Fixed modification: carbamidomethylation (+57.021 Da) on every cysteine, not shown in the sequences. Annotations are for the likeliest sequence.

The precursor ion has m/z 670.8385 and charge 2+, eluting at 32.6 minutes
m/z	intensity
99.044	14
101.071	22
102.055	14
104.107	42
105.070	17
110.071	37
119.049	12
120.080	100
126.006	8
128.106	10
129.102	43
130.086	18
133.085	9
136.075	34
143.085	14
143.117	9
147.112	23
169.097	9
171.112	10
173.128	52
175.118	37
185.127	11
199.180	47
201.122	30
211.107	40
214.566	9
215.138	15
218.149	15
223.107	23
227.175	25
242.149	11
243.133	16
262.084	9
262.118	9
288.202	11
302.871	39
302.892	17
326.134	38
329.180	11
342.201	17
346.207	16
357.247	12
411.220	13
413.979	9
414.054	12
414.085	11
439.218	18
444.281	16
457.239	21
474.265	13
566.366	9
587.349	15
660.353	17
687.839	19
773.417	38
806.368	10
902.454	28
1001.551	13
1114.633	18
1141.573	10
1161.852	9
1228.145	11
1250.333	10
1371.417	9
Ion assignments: Q immonium (101.071), E immonium (102.055), y1-H2O (129.102), y1-NH3 (130.086), y1 (147.112), y2-NH3 (201.122), b2 (211.107), y2 (218.149), b3 (326.134), y3-NH3 (329.180), y3 (346.207), a4 (411.220), b4 (439.218), y4-NH3 (457.239), y4 (474.265), y5 (587.349), y7 (773.417), y8 (902.454)
Possible identities:
1. LN(-17.03)DLEDALQQAK 75%
Measured neutral mass: 1339.662 Da

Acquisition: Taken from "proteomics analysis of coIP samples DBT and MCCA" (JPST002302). The sample under study is from Mus musculus. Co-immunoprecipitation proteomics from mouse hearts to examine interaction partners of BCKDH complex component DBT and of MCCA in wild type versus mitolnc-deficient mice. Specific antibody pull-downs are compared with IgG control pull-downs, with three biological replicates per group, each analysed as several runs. Experimental condition: treatment: anti-DBT antibody pull-down. Proteins were subjected to digestion with trypsin. Setup: Q Exactive, HCD.